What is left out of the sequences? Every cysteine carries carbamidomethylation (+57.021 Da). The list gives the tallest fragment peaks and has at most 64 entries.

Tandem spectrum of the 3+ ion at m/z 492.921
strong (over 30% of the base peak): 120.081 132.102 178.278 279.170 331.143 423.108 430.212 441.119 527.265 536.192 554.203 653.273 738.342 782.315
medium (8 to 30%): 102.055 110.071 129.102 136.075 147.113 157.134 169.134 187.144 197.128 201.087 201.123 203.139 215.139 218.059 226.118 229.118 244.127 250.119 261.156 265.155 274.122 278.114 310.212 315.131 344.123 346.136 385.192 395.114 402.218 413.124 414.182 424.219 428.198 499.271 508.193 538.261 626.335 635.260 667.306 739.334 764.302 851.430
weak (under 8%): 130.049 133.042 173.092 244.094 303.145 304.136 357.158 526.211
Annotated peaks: 147.11: y1 +K | 261.16: y2 +N | 424.22: y3 +Y | 538.26: y4 +N | 667.31: y5 +E | 738.34: y6 +A | 851.43: y7 +L | 218.06: b2 +CG | 331.14: b3 +L | 430.21: b4 +V | 527.27: b5 +P | 626.34: b6 +V | 129.10: y1-H2O | 244.13: y2-NH3 | 133.04: a1 | 303.15: a3 | 402.22: a4 | 499.27: a5 | 310.21: int LVP | 315.13: int AEN | 102.06: immonium E | 136.08: immonium Y
Plausible peptides:
* CGLVPVLAENYNK (99%)
Formula: C65H105N17O20S; Monoisotopic mass: 1475.7443 Da; Protein match: Serotransferrin (TF, P02787); Protein positions: 421-433; Species: Homo sapiens; Precursor neutral mass: 1475.741 Da

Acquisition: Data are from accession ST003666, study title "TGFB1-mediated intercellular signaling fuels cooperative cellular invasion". The sample was sourced from Homo sapiens. Conditioned media from leader and follower cultures; label-free LC-MS/MS proteomics on Orbitrap Fusion Lumos, searched against human UniProtKB/Swiss-Prot. The sample: material: conditioned medium; strain: leader subpopulation. Digestion enzyme: trypsin. The instrument in this experiment was Thermo Orbitrap Fusion Lumos Tribrid; ions were fragmented by HCD.